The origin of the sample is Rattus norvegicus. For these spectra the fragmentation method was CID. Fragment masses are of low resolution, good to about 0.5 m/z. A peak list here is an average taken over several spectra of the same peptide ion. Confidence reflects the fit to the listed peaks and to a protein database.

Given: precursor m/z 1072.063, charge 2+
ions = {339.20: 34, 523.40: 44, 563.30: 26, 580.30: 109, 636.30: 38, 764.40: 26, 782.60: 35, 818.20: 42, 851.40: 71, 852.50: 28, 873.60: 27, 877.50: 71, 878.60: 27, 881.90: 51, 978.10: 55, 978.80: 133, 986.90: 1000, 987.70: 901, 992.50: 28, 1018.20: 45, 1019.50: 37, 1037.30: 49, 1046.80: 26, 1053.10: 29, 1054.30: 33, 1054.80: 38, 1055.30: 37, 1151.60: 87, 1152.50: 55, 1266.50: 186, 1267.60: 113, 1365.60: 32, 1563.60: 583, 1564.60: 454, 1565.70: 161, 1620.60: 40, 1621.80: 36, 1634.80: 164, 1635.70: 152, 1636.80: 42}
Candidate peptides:
  GIPLQAPTVDNWSQIQTFK (99%)
Modifications: none
Chemical formula: C98H151N25O29
Theoretical neutral mass: 2142.1110 Da
Intensity explained: 70%
Bond coverage: 12 of 18
From protein: Sulfotransferase 1C2 (Sult1c2, Q9WUW8)
Taxon: Rattus norvegicus
Order taken from the database: G1-I2, P3-L4, P7-T8, Q16-K19
Interpreted peaks: 523.40 = y_4; 636.30 = y_5; 764.40 = y_6; 851.40 = y_7; 1037.30 = y_8; 1151.60 = y_9; 1266.50 = y_10; 1365.60 = y_11; 1563.60 = y_13; 782.60 = y_13^2; 1634.80 = y_14; 818.20 = y_14^2; 881.90 = y_15^2; 986.90 = y_17^2; 580.30 = b_6; 877.50 = b_9; 992.50 = b_10; 1620.60 = b_15; 1019.50 = y_8-H2O; 978.10 = y_17-H2O^2; 563.30 = b_6-NH3; 852.50 = y_7 13C; 878.60 = b_9 13C; 1152.50 = y_9 13C; 1267.60 = y_10 13C; 1564.60 = y_13 13C; 1635.70 = y_14 13C